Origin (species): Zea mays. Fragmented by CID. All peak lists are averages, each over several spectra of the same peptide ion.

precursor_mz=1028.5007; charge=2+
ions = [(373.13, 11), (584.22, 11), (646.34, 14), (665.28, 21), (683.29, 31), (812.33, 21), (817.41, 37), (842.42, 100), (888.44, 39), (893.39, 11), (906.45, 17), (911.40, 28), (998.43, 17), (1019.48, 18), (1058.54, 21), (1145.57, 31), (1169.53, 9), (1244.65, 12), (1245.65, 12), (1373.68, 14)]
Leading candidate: EDQPGGVEVSGLAGNTDLAAR
Posterior probability: 99%
PTMs: none
Elemental formula: C84H138N26O34
Monoisotopic mass: 2054.9869 Da
Intensity explained: 98%
Fragment annotation: 842.42 (y18^2+), 888.44 (y9), 817.41 (y8), 1145.57 (y12), 683.29 (b7), 911.40 (b9), 1058.54 (y11), 812.33 (b8), 665.28 (b7-H2O), 1019.48 (precursor-H2O^2+), 906.45 (y19^2+), 998.43 (b10), 646.34 (y6), 1373.68 (y14), 1245.65 (y13 iso1), 1244.65 (y13), 373.13 (b3), 893.39 (b9-H2O), 584.22 (b6)